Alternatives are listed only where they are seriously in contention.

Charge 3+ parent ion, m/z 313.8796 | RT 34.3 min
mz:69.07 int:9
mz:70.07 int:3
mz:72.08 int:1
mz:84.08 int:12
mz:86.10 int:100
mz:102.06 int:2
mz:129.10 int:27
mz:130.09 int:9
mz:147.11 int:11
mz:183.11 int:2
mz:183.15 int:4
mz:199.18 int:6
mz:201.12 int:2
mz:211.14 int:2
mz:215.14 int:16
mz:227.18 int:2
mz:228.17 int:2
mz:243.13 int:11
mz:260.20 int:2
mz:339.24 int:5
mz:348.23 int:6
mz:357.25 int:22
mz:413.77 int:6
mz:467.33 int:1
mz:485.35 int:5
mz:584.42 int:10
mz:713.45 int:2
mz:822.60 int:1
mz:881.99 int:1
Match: ILEVKPLK
Match confidence: 0.99
Also possible: -
Mods: none | Theoretical neutral mass: 938.6165 Da | Precursor mass error: +0.5 ppm | Matched intensity: 95% | Backbone bonds with an ion: 7 of 7 | Precursor neutral mass: 938.617 Da | Order taken from the database: none
Fragment annotation: immonium P = 70.07, immonium V = 72.08, immonium K-NH3 = 84.08, immonium L/I = 86.10, immonium E = 102.06, y1-H2O = 129.10, y1-NH3 = 130.09, y1 = 147.11, internal PL-CO = 183.15, a2 = 199.18, internal PL = 211.14, internal LE-CO = 215.14, b2 = 227.18, internal VK = 228.17, internal LE = 243.13, y2 = 260.20, y3-H2O = 339.24, y6-H2O²⁺ = 348.23, y3 = 357.25, y7²⁺ = 413.77, y4-H2O = 467.33, y4 = 485.35, y5 = 584.42, y6 = 713.45

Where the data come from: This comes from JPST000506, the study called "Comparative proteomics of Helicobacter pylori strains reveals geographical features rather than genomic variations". Sample conditions: organism: Helicobacter pylori. Enzymatic digestion was performed using trypsin.